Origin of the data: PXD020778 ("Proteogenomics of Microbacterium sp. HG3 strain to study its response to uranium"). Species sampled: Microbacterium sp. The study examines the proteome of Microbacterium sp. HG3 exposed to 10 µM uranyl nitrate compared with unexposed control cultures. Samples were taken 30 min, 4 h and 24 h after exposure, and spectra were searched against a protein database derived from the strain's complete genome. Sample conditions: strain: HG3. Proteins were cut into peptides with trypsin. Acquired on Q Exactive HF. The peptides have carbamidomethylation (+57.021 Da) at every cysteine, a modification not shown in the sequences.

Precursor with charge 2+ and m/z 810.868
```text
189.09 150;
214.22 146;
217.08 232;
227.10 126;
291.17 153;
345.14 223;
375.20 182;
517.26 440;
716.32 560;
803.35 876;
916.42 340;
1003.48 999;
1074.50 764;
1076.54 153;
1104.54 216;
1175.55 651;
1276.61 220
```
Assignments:
y9 1003.48
y7 803.35
y10 1074.50
y11 1175.55
y6 716.32
y8 916.42
b2 217.08
b3 345.14
y12 1276.61
y3 375.20
a2 189.09
internal PE 227.10
Interpretation: SEQTTASLSPEDEAR 0.99
Modified residues: none; Elemental formula: C64H105N19O30; Monoisotopic mass: 1619.7275 Da; Share of listed intensity explained: 83%; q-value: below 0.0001; Measured neutral mass: 1619.721 Da; Stretches of unproven order: S1-E2, P10-D12, E13-R15